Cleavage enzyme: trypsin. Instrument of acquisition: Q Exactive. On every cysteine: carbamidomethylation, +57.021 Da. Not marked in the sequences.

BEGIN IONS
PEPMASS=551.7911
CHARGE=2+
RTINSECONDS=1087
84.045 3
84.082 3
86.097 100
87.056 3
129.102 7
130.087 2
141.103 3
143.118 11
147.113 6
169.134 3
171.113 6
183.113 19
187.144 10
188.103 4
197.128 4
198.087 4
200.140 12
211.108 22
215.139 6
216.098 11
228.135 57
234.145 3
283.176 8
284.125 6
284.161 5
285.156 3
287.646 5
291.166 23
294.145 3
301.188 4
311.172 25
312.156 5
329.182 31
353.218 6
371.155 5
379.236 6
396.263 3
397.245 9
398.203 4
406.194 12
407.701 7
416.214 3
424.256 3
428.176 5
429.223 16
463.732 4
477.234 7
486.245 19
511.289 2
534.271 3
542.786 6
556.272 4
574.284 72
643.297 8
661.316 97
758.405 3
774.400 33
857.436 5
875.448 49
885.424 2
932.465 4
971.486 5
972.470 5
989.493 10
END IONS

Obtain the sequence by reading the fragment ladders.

Precursor m/z 551.7911, charge 2+, neutral mass 1101.568 Da.

y ladder (C-terminus first), start = water + proton (19.018):
y1 147.113: +128.095 = K
y2 234.145: +87.032 = S
y3 291.166: +57.021 = G
y4 406.194: +115.028 = D
y5 477.234: +71.040 = A
y6 574.284: +97.050 = P
y7 661.316: +87.032 = S
y8 774.400: +113.084 = L/I
y9 875.448: +101.048 = T
y10 989.493: +114.045 = N
Whole peptide (MH+) minus the last y ion: 113.08 = L/I

b ladder (N-terminus first), start = proton (1.007):
b2 228.135: +227.128 = perhaps A + R, or L/I + N, or Q + V (order unknown)
b3 329.182: +101.047 = T

The matching sequence is LNTLSPADGSK, which has a calculated mass of 1101.567 Da. Note that the steps do not separate L from I.

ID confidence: 99%
Assignments: 84.08 (Imm-K-NH3), 86.10 (Imm-L/I), 87.06 (Imm-N), 129.10 (y1-H2O+), 130.09 (y1-NH3+), 147.11 (y1+), 187.14 (int. TL-CO), 188.10 (int. NT-CO), 197.13 (int. TL-H2O), 198.09 (int. NT-H2O), 200.14 (a2+), 211.11 (b2-NH3+), 215.14 (int. TL), 216.10 (int. NT), 228.14 (b2+), 234.15 (y2+), 284.13 (int. PAD), 287.65 (y6++), 291.17 (y3+), 301.19 (a3+), 311.17 (b3-H2O+), 312.16 (b3-NH3+), 329.18 (b3+), 371.16 (int. SPAD), 406.19 (y4+), 416.21 (int. NTLS), 424.26 (b4-H2O+), 428.18 (int. PADGS), 429.22 (y9-H2O++), 477.23 (y5+), 486.25 (y10-H2O++), 511.29 (b5-H2O+), 542.79 (p-H2O++), 556.27 (y6-H2O+), 574.28 (y6+), 661.32 (y7+), 774.40 (y8+), 857.44 (y9-H2O+), 875.45 (y9+), 971.49 (y10-H2O+), 972.47 (y10-NH3+), 989.49 (y10+)